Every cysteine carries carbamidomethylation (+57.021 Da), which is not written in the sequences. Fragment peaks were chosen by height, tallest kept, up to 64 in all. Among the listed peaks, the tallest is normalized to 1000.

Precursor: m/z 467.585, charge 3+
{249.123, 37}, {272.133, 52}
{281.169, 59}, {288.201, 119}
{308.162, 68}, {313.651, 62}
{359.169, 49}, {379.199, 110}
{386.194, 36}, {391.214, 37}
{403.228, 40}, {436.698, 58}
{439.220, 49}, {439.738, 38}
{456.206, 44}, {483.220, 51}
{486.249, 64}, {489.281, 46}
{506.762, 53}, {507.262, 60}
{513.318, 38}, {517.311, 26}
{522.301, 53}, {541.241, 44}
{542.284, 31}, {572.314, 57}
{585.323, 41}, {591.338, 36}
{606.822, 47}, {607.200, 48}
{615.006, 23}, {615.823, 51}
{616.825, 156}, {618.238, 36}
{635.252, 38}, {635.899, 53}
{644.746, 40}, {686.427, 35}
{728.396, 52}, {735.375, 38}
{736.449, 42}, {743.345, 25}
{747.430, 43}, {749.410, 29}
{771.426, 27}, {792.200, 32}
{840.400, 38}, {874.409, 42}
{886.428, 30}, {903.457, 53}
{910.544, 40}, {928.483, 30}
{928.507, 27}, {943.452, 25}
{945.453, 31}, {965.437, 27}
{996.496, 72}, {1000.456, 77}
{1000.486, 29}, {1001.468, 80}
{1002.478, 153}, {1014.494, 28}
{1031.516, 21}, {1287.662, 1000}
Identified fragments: 288.201 y2 +IR | 403.228 y3 +D | 615.823 y10^2 | 1287.662 y11 +G | 506.762 y8-H2O^2 | 606.822 y10-H2O^2 | 507.262 y8-H2O^2 iso1
Proposed sequence: LGSIQDLDRDIR
Est. probability: 75%

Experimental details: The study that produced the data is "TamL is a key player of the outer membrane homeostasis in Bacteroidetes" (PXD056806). This one is from Flavobacterium johnsoniae. Recorded for this sample: medium: CYE medium. Protease for the digest: trypsin. Instrument used: timsTOF Pro.